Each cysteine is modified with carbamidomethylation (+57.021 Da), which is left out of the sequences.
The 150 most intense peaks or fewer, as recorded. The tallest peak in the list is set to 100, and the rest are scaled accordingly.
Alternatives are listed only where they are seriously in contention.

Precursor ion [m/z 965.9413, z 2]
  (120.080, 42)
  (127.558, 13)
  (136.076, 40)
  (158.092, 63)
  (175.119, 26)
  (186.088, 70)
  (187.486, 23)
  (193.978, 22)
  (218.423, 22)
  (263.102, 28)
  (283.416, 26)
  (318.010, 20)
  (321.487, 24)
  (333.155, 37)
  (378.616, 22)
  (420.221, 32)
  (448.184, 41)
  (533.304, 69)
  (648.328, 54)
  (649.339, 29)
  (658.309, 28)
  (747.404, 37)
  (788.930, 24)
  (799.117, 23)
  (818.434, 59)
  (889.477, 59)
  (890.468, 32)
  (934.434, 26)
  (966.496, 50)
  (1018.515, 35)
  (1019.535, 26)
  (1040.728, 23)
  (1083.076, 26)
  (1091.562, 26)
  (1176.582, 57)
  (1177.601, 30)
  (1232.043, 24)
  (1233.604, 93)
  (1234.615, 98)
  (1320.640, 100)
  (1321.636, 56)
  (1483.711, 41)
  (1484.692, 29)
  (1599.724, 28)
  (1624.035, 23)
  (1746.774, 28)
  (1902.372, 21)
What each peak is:
y1 175.119
y4 420.221
y5 533.304
y6 648.328
y7 747.404
y8 818.434
y9 889.477
y10 1018.515
y12 1176.582
y13 1233.604
y14 1320.640
y15 1483.711
b2 186.088
b3 333.155
b4 448.184
a2 158.092
internal FD 263.102
imm. F 120.080
imm. Y 136.076
y13 isotope 1234.615
y14 isotope 1321.636
Top hit: NAFDYSGGTEAAVDLTSGR
Estimated confidence: confident, 99%
Molecular formula: C81H123N23O32; Calculated monoisotopic mass: 1929.8704 Da; Share of listed intensity explained: 63%; Bonds covered: 14 of 18; Protein: Protein piccolo (Pclo, Q9QYX7); Organism: Mus musculus; Neutral mass: 1929.868 Da

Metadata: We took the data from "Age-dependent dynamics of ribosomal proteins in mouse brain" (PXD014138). The biological source of the sample is Mus musculus. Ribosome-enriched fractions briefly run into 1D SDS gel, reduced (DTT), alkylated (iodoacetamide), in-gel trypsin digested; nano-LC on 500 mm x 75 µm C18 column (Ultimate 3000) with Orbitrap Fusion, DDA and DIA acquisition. Conditions of this sample: strain: CD-1 IGS. Proteins were proteolysed with trypsin. Spectrometer: Orbitrap Fusion.